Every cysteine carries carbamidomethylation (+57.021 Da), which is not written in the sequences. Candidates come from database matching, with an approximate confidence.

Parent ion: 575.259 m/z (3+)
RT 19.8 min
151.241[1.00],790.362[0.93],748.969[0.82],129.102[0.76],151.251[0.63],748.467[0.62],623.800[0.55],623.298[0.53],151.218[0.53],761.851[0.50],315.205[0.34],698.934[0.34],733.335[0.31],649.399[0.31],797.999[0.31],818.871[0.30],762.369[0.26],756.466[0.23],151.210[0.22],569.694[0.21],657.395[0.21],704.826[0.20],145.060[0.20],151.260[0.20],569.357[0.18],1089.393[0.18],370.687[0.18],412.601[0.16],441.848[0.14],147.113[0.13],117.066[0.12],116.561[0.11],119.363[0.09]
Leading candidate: SGGGGYSQNRWGNNNR (0.90)
Modifications: none
Molecular formula: C69H102N28O25
Explained intensity: 31%
Backbone bonds with an ion: 6 of 15
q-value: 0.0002
From protein: Heterogeneous nuclear ribonucleoprotein U-like protein 1 (HNRNPUL1, Q9BUJ2)
Measured neutral mass: 1722.755 Da
Assignments: a(2) 117.066, b(2) 145.060, y(10)^2+ 623.298, y(10)^2+ M+1 623.800, y(11)^2+ 704.826, y(12)^2+ 733.335, y(13)^2+ 761.851, y(14)^2+ 790.362, y(15)^2+ 818.871

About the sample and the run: The analysed material came from Homo sapiens. Sample details: strain: HAP1; material: cells; genotype: ADO knockout, transfected with JUNB-FLAG plasmid; health: chronic myelogenous leukemia derived cell line; treatment: non-targeting control siRNA; dose: 25 nM siRNA; medium: IMDM; extract: JUNB-FLAG immunoprecipitation (Flag-Trap), Arg-C digest. Acquired on Orbitrap Eclipse with HCD.